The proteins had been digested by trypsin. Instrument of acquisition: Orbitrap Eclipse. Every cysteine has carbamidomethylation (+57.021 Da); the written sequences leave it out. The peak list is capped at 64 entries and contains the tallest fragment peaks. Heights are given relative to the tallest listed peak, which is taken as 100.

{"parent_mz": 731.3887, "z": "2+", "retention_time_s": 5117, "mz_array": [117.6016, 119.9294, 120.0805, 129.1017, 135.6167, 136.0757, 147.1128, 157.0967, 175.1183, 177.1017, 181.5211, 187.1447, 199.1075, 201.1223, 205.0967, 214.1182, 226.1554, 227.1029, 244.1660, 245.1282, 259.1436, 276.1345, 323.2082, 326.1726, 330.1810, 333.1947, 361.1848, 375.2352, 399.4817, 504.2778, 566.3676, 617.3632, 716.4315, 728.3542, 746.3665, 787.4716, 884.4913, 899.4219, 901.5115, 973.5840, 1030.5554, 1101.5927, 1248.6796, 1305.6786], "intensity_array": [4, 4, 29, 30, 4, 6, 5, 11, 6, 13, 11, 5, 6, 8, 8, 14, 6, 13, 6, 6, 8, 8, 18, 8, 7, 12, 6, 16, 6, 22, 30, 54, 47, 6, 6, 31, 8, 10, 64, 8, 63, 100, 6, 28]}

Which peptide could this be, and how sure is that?
GVGFAENAVLESLR
Chance of being right: 0.99
Other contenders: n/a

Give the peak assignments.
120.0805 is imm. F, 129.1017 is a2+, 157.0967 is b2+, 175.1183 is y1+, 177.1017 is internal-GF-CO, 201.1223 is internal-SL, 205.0967 is internal-GF, 214.1182 is b3+, 276.1345 is internal-GFA, 333.1947 is a4+, 361.1848 is b4+, 375.2352 is y3+, 504.2778 is y4+, 617.3632 is y5+, 716.4315 is y6+, 787.4716 is y7+, 884.4913 is y8-NH3+, 901.5115 is y8+, 1030.5554 is y9+, 1101.5927 is y10+, 1305.6786 is y12+

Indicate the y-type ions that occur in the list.
y1, y3, y4, y5, y6, y7, y8, y9, y10 and y12.